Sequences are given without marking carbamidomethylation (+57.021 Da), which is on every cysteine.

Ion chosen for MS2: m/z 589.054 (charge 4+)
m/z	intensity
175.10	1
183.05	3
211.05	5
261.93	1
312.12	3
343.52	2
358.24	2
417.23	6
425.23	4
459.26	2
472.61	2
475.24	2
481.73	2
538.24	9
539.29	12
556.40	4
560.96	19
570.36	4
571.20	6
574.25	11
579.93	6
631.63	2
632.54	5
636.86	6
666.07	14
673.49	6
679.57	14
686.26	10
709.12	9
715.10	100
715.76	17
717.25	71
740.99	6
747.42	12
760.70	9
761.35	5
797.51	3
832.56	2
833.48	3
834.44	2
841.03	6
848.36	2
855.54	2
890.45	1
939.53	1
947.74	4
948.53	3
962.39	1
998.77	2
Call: [Delta:H(2)C(2)]-LAFTDVSIKNFEEFFNLHR [85%] or other [15%]
Matched intensity: 56%
Backbone bonds with an ion: 12 of 18
Species: Homo sapiens
Assignments: a2+ at 183.05; b2+ at 211.05; y2+ at 312.12; b3+ at 358.24; y6++ at 417.23; y3+ at 425.23; b4+ at 459.26; y4+ at 539.29; b5-H2O+ at 556.40; y13+++ at 560.96; b5+ at 574.25; y16+++ at 666.07; b6+ at 673.49; y5+ at 686.26; y17-H2O+++ at 709.12; y17+++ at 715.10; y11++ at 740.99; b13++ at 760.70; y12++ at 797.51; y6+ at 833.48; y13++ at 841.03; y16++ at 998.77

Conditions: Taxonomy: Homo sapiens. Sample details: strain: 293T; material: cell lysate; extract: streptavidin affinity purification. Proteolytic enzyme: trypsin. The data come from LTQ Orbitrap Velos. Expect fragment mass errors of up to 0.5 m/z.